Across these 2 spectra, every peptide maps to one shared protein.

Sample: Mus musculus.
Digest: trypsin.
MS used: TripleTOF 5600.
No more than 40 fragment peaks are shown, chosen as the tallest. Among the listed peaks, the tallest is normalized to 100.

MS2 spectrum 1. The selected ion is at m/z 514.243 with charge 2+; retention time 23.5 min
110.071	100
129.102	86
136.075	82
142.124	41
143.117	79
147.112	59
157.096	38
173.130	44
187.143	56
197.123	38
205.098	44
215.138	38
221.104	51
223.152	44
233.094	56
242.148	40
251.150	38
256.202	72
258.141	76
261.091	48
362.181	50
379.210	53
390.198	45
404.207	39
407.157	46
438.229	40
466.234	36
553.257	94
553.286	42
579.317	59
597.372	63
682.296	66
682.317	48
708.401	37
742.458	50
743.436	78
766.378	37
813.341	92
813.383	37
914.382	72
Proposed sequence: LTMEYNEK
How sure: firm, 99%
Other contenders: none close
Explained peaks: 129.10 y1-H2O; 136.08 imm. Y; 147.11 y1; 187.14 a2; 215.14 b2; 258.14 y2-H2O; 390.20 y3; 407.16 EYN internal; 553.26 y4; 682.30 y5; 813.34 y6; 914.38 y7

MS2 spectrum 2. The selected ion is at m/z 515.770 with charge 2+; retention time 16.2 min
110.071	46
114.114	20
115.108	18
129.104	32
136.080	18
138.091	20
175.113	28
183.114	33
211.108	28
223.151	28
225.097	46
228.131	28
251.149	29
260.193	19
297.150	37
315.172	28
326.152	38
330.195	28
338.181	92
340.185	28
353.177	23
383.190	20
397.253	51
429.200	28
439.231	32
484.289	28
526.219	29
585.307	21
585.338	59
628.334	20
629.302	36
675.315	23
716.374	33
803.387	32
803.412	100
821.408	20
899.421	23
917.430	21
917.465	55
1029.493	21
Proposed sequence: INSMTSHLK
How sure: firm, 99%
Other contenders: none close
Explained peaks: 110.07 imm. H; 211.11 b2-NH3; 228.13 b2; 260.19 y2; 297.15 b3-H2O; 315.17 b3; 338.18 SHL internal; 397.25 y3; 439.23 TSHL internal; 484.29 y4; 585.34 y5; 716.37 y6; 803.41 y7; 917.47 y8

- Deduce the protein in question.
  Coiled-coil domain-containing protein 39 (Ccdc39, Q9D5Y1).

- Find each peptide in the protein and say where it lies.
  INSMTSHLK (52-60), LTMEYNEK (181-188).

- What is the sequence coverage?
  A total of 17 of 937 residues (2%).